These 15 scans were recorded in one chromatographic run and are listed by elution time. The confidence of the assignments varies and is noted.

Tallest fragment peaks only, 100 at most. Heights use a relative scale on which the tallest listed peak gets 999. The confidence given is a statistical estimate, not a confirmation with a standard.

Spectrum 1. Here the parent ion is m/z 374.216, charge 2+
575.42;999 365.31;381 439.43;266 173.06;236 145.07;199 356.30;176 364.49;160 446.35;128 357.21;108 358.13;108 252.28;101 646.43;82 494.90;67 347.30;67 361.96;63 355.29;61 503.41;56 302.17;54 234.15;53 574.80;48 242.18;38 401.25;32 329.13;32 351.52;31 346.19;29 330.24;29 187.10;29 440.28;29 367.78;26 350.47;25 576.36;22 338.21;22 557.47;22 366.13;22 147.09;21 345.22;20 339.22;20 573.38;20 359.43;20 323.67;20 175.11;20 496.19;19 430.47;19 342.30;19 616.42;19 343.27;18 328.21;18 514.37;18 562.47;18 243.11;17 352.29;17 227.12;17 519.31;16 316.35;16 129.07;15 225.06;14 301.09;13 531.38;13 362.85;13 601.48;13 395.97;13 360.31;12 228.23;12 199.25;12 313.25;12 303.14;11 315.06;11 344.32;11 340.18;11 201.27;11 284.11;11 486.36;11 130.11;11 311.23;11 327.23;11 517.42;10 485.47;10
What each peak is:
  147.09 y1
  234.15 y2
  347.30 y3
  446.35 y4
  575.42 y5
  646.43 y6
  173.06 b2
  302.17 b3
  401.25 b4
  557.47 y5-H2O
  145.07 a2
  573.38 a6
  365.31 p-H2O(2+)
  576.36 y5 iso1
Peptide call: TAEVISK (prob. 0.95)
Theoretical neutral mass: 746.4174 Da; Source protein: DUF4132 domain-containing protein (SAMN02745229_02635, A0A1M5ZTS7)

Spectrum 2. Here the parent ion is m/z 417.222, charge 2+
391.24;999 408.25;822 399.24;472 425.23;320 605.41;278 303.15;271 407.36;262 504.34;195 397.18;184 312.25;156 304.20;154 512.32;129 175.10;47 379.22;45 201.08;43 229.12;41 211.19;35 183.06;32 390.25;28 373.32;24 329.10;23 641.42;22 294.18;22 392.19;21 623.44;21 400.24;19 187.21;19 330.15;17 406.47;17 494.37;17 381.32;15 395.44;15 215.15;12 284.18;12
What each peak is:
  175.10 y1
  304.20 y2
  391.24 y3
  504.34 y4
  605.41 y5
  303.15 y5(2+)
  229.12 b2
  373.32 y3-H2O
  294.18 y5-H2O(2+)
  211.19 b2-H2O
  312.25 b3-H2O
  425.23 b4-H2O
  512.32 b5-H2O
  641.42 b6-H2O
  201.08 a2
  408.25 p-H2O(2+)
  392.19 y3 iso1
Peptide call: EVTLSER (prob. 0.90)
Theoretical neutral mass: 832.4290 Da; Source protein: Ig-like domain (Group 3) (SAMN02745229_03264, A0A1M6C3D4)

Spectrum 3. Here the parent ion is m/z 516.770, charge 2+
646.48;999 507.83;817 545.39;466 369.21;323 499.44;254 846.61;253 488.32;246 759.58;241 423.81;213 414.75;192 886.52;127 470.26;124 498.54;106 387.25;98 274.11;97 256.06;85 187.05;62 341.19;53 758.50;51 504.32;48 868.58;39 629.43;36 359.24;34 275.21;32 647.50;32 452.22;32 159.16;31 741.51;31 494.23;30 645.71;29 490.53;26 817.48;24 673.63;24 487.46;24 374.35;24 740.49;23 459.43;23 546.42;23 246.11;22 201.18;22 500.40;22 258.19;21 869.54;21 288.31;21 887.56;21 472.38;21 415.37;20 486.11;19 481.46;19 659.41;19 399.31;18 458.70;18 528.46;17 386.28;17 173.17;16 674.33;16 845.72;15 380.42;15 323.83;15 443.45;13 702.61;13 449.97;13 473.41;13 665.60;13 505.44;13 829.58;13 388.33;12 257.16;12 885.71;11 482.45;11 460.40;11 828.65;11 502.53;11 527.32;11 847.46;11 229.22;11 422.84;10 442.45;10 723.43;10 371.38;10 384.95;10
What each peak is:
  246.11 y2
  374.35 y3
  545.39 y5
  646.48 y6
  387.25 b4
  488.32 b5
  886.52 b9
  629.43 y6-NH3
  369.21 b4-H2O
  470.26 b5-H2O
  868.58 b9-H2O
  201.18 a2
  288.31 a3
  507.83 p-H2O(2+)
  388.33 b4 iso1
  546.42 y5 iso1
  647.50 y6 iso1
  887.56 b9 iso1
Peptide call: LDSATNGQVK (prob. 0.85); something unlisted (prob. 0.15)
Theoretical neutral mass: 1031.5247 Da

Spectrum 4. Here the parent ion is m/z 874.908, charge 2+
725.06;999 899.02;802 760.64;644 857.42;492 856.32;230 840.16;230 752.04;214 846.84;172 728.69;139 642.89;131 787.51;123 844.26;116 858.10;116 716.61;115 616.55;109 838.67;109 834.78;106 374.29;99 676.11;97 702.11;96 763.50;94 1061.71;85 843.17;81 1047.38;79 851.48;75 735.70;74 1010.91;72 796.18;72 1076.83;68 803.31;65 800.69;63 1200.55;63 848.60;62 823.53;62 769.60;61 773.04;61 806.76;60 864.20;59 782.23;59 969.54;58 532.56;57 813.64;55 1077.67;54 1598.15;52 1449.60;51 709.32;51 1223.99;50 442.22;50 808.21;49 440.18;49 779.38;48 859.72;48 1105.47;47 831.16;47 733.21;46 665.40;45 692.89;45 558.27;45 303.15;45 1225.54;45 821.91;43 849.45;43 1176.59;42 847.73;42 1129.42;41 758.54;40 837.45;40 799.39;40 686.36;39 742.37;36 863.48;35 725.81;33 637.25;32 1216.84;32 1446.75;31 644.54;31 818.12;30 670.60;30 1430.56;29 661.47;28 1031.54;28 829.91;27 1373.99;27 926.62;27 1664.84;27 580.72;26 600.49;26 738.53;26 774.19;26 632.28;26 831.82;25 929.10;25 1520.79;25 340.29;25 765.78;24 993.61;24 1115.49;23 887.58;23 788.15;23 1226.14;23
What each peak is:
  374.29 y4
  616.55 y6
  763.50 y7
  834.78 y8
  725.06 y13(2+)
  760.64 y14(2+)
  787.51 b7
  1446.75 b13
  769.60 b7-H2O
  969.54 b9-NH3
Peptide call: TQAPQM[Oxidation]NQAFQNAGAR (prob. 0.75); something unlisted (prob. 0.25)

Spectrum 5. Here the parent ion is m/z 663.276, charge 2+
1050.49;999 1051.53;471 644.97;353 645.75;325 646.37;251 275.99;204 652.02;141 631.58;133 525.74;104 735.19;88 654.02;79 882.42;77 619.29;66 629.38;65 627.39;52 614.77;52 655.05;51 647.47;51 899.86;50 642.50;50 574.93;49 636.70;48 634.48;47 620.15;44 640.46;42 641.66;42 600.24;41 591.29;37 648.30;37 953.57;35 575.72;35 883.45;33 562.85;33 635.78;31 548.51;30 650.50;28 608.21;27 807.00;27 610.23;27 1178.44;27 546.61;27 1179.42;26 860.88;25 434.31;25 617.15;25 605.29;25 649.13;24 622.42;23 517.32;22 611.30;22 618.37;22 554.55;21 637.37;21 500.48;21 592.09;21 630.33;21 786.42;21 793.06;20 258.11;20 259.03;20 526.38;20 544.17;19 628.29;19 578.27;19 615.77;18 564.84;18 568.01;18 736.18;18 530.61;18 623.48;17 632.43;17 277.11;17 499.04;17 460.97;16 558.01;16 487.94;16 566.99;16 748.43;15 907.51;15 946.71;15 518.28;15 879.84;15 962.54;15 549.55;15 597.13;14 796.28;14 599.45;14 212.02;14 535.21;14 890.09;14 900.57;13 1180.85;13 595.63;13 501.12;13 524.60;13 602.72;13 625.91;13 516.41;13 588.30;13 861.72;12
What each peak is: none made
Peptide call: unknown

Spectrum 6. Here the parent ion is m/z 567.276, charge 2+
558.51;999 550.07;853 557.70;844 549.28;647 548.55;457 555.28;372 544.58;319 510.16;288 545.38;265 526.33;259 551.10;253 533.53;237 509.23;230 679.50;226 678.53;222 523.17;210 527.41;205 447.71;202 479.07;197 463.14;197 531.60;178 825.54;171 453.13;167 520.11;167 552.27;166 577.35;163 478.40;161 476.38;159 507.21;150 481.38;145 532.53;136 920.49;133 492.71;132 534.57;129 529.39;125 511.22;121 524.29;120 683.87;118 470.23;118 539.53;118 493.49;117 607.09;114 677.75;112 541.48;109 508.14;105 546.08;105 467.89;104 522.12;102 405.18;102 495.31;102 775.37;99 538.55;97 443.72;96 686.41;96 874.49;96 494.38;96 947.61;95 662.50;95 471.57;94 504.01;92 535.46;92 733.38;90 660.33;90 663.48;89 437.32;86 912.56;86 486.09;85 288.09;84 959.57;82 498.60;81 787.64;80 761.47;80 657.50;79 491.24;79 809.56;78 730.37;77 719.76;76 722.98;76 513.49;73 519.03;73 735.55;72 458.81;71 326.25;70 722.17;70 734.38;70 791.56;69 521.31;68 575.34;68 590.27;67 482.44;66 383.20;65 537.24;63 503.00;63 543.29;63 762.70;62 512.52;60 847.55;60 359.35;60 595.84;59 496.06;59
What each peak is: none made
Peptide call: unknown

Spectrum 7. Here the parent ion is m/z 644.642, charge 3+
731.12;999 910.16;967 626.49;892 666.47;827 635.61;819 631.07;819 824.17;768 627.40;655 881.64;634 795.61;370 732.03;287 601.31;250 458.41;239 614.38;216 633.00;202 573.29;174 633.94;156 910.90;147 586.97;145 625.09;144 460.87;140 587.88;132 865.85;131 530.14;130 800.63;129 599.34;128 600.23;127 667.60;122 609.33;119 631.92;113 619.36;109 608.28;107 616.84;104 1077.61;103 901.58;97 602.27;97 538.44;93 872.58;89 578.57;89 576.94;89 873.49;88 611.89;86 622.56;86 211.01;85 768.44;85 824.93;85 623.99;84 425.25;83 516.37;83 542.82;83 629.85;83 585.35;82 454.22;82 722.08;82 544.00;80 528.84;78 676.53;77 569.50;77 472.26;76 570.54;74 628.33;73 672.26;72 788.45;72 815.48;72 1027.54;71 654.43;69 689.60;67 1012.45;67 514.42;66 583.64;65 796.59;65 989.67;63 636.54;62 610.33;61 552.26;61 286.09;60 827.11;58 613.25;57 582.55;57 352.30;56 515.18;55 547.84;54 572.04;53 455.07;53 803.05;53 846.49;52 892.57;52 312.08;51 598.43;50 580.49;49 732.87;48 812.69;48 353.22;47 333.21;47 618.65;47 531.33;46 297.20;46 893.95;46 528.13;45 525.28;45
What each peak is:
  460.87 y7(2+)
  631.07 y10(2+)
  666.47 y11(2+)
  731.12 y12(2+)
  795.61 y13(2+)
  824.17 y14(2+)
  881.64 y15(2+)
  910.16 y16(2+)
  286.09 b3
  472.26 b5
  601.31 b6
  672.26 b7
  1012.45 b10
  635.61 b12(2+)
  454.22 b5-H2O
  626.49 b12-H2O(2+)
  573.29 a6 or y9-H2O(2+)
  602.27 b6 iso1
Peptide call: LGDGEEAPNETRPDIYR (prob. 0.98)
Theoretical neutral mass: 1930.9021 Da; Source protein: Glucose-1-phosphate adenylyltransferase (glgC, A0A1M5XXM6)

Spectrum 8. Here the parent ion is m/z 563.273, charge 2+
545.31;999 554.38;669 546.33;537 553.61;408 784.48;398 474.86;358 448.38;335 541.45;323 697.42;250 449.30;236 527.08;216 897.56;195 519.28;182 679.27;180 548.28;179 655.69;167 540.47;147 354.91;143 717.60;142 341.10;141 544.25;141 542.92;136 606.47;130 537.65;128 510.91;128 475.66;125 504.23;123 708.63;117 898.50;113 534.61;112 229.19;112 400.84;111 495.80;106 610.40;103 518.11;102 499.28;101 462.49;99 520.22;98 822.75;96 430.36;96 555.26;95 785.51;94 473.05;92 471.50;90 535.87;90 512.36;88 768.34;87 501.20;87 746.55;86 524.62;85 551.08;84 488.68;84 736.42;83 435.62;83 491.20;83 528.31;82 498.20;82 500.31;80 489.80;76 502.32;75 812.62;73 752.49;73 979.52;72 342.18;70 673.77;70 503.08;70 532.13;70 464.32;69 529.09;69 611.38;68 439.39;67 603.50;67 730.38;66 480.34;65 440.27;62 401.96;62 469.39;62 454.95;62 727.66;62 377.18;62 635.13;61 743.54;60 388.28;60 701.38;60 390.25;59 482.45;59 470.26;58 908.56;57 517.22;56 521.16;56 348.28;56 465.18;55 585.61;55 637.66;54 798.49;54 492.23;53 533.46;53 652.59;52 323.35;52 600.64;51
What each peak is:
  390.25 y3
  610.40 y5
  697.42 y6
  784.48 y7
  897.56 y8
  229.19 b2
  736.42 b7
  979.52 b9
  554.38 p-H2O(2+)
  785.51 y7 iso1
  898.50 y8 iso1
Peptide call: LDISSGYENK (prob. 0.90)
Theoretical neutral mass: 1124.5350 Da; Source protein: HAD-superfamily phosphatase, subfamily IIIC/FkbH-like domain-containing protein (SAMN02745229_01334, A0A1M5XUT7)

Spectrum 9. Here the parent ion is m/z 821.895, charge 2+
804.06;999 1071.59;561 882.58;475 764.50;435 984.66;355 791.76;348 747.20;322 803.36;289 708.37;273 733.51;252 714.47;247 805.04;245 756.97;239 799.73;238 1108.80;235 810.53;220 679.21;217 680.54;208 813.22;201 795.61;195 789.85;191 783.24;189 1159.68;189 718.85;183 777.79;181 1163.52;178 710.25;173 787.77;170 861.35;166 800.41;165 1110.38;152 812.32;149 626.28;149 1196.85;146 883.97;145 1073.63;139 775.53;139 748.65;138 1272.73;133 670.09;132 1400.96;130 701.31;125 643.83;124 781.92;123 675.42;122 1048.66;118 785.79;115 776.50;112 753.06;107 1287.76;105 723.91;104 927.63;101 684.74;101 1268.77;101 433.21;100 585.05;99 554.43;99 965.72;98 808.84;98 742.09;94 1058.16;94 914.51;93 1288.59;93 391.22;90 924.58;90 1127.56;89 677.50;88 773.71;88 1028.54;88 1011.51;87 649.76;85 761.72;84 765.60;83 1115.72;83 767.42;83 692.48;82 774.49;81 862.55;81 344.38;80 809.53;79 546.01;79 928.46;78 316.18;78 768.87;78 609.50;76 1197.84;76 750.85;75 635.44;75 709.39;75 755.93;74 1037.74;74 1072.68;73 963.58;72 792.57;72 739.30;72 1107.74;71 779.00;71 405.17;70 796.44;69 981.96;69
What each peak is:
  677.50 y7
  764.50 y8
  927.63 y9
  984.66 y10
  1071.59 y11
  1287.76 y13
  635.44 y13-H2O(2+)
  554.43 b5-H2O
  813.22 p-H2O(2+)
  765.60 y8 iso1
  1072.68 y11 iso1
  1288.59 y13 iso1
Peptide call: EIISESGYSDGGTLSK (prob. 0.75); something unlisted (prob. 0.25)

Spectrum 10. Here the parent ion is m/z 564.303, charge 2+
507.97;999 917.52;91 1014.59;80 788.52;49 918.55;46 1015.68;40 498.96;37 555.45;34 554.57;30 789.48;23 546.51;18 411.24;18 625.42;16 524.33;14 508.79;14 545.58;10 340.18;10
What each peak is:
  411.24 y3
  625.42 y5
  788.52 y6
  917.52 y7
  1014.59 y8
  507.97 y8(2+)
  498.96 y8-H2O(2+)
  555.45 p-H2O(2+)
  789.48 y6 iso1
  918.55 y7 iso1
  1015.68 y8 iso1
Peptide call: IPEYTLTYK (prob. 0.99)
Theoretical neutral mass: 1126.5910 Da; Source protein: Listeria/Bacterioides repeat-containing protein (SAMN02745229_03511, A0A1M6DFM6)

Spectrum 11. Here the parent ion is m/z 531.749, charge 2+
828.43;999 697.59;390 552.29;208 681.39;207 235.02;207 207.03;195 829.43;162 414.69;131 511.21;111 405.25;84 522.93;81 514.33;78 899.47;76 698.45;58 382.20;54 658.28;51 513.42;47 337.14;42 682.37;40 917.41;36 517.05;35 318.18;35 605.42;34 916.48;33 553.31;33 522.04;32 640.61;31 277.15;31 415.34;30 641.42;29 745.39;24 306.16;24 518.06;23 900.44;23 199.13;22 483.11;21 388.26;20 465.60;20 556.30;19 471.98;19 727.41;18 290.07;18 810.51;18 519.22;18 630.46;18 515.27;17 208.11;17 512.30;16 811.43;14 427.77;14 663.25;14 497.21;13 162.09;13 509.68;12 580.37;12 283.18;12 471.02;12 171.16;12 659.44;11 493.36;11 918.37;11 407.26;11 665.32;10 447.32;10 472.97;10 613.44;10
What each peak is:
  552.29 y4
  828.43 y6
  414.69 y6(2+)
  899.47 y7
  235.02 b2
  511.21 b4
  405.25 y3-H2O
  207.03 a2
  522.93 p-H2O(2+)
  512.30 b4 iso1
  553.31 y4 iso1
  829.43 y6 iso1
  900.44 y7 iso1
Peptide call: YAYIETM[Oxidation]R (prob. 0.80); something unlisted (prob. 0.20)

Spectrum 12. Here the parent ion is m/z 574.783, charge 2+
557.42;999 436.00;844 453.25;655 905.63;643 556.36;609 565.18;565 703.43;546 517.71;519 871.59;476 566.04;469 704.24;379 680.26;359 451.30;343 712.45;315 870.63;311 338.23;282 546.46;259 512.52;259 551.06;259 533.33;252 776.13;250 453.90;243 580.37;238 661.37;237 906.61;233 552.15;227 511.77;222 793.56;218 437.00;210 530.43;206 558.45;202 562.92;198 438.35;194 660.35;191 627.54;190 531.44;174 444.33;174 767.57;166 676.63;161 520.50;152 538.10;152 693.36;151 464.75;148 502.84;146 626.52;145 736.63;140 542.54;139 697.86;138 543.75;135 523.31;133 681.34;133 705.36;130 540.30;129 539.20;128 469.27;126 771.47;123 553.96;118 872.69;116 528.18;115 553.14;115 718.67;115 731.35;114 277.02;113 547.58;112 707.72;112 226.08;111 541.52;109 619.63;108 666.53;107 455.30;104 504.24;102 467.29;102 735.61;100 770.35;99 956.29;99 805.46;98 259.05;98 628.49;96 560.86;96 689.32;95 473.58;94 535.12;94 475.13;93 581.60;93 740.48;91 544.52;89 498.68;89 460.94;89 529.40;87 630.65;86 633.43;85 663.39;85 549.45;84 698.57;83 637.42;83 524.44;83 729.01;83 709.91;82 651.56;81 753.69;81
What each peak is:
  338.23 y2
  451.30 y3
  580.37 y4
  693.36 y5
  905.63 y7
  453.25 y7(2+)
  226.08 b2-H2O
  680.26 b6-H2O
  906.61 y7 iso1
Peptide call: ENPDLELYR (prob. 0.80); something unlisted (prob. 0.20)

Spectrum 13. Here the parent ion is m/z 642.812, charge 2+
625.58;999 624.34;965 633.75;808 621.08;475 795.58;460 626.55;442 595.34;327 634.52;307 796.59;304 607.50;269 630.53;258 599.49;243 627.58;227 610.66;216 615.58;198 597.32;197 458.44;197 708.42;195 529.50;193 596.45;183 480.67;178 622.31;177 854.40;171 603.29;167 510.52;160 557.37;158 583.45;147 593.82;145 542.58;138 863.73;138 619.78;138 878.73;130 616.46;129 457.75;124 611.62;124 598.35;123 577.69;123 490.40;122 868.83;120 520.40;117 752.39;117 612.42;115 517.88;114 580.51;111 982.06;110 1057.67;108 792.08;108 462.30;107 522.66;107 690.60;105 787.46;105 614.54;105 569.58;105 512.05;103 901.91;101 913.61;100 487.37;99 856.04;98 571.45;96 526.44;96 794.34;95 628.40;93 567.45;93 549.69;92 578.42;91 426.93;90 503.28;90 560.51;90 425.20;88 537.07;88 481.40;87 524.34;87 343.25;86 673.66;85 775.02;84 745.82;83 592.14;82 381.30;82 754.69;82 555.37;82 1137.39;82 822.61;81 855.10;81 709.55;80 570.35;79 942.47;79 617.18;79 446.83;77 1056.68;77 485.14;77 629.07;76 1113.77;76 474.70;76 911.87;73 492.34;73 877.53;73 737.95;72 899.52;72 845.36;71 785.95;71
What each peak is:
  381.30 y3
  595.34 y5
  708.42 y6
  795.58 y7
  942.47 y8
  1056.68 y9
  343.25 b3
  490.40 b4
  787.46 b7-H2O
  462.30 a4 or y4-H2O
  633.75 p-H2O(2+)
  709.55 y6 iso1
  796.59 y7 iso1
Peptide call: IDNFSLDVM[Oxidation]SK (prob. 0.70); something unlisted (prob. 0.30)

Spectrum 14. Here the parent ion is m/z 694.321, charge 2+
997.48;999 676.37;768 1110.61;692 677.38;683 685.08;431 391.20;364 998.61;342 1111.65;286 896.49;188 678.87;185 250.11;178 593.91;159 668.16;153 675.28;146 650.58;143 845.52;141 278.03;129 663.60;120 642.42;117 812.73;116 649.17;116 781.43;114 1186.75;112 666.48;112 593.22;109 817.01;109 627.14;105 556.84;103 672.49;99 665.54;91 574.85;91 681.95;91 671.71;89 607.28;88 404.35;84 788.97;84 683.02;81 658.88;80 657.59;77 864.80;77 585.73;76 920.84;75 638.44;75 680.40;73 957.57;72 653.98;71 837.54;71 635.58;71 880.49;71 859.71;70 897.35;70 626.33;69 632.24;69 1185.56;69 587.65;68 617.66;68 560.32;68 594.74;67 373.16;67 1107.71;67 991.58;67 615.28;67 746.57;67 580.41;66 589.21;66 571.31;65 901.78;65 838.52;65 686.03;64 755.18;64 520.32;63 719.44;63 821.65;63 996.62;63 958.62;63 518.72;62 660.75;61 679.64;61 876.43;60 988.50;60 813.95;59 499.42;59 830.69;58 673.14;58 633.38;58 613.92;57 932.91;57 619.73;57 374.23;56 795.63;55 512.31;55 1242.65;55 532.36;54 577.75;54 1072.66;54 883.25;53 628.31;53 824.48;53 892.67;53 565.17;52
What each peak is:
  404.35 y4
  666.48 y6
  781.43 y7
  896.49 y8
  997.48 y9
  1110.61 y10
  278.03 b2
  391.20 b3
  607.28 b5
  373.16 b3-H2O
  589.21 b5-H2O
  250.11 a2
  685.08 p-H2O(2+)
  897.35 y8 iso1
  998.61 y9 iso1
  1111.65 y10 iso1
Peptide call: NYLTDDDFLGSK (prob. 0.80); something unlisted (prob. 0.20)

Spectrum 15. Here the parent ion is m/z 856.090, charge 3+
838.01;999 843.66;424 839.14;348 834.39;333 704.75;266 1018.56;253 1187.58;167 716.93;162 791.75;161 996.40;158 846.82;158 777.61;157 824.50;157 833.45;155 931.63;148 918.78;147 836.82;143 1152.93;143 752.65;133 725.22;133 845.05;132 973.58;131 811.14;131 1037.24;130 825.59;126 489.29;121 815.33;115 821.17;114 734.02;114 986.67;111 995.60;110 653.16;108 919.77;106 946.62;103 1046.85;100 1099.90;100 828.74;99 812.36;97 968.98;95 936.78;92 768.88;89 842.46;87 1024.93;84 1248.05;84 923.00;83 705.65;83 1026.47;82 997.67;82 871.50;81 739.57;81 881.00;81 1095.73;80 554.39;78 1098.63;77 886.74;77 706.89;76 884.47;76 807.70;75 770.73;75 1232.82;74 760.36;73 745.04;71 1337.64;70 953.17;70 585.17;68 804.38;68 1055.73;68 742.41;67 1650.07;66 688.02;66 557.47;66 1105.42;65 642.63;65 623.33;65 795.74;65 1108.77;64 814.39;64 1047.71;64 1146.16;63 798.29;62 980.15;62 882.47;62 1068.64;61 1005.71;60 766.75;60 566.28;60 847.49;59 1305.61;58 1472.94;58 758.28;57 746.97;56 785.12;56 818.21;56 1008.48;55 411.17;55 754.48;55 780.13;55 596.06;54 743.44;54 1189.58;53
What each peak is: none made
Peptide call: none found

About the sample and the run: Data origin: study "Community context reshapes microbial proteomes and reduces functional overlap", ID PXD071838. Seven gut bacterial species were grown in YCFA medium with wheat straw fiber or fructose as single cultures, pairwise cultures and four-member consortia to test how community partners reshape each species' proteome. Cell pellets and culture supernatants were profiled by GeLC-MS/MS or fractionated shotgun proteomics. enzyme=trypsin. How were the ions fragmented? By CID. Fragments were measured at unit resolution, so match them within 0.5 m/z.